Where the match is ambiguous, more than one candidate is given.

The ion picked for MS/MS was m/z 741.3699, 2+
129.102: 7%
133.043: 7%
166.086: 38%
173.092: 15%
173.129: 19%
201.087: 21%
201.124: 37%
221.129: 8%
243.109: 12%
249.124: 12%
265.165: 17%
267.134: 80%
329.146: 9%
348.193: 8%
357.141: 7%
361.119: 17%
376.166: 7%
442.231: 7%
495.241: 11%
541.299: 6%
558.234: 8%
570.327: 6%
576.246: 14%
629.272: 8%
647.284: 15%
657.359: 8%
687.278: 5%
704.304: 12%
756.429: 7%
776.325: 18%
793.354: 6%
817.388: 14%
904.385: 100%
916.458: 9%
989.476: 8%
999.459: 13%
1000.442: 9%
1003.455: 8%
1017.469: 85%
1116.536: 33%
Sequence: AEC(cam)SKAEQLVVTF, 0.99
Formula: C64H104N16O22S; Monoisotopic mass: 1480.7232 Da; Backbone bonds with an ion: 10 of 12; Measured neutral mass: 1480.725 Da; Peptide ends: one end was not made by the enzyme; Order not fixed by the main ion series: A1-E2, S4-K5
Assignments: 904.39 is b8, 1017.47 is b9, 267.13 is y2, 166.09 is y1, 201.12 is int VT, 1116.54 is b10, 201.09 is b2, 173.13 is int VT-28, 776.33 is b7, 361.12 is b3, 173.09 is a2, 647.28 is b6, 576.25 is b5, 999.46 is b9-18, 249.12 is y2-18, 329.15 is int AEQ, 1000.44 is b9-17, 629.27 is b6-18, 348.19 is y3-18, 989.48 is a9, 558.23 is b5-18, 133.04 is immonium C(cam), 442.23 is int AEQL, 376.17 is int C(cam)SK

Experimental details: The sample derives from Caenorhabditis elegans. Experimental condition: strain: syp-4::ha(ie29); gfp::cosa-1(meIs8); genotype: HA-tagged SYP-4, GFP-tagged COSA-1; material: meiotic nuclei from germline; time: young adult (48 hours after L1); medium: peptone-enriched nematode growth medium with E. coli OP50; treatment: bait: anti-HA antibody (SYP-4::HA); extract: anti-HA immunoprecipitation, in-gel digestion. enzyme=chymotrypsin.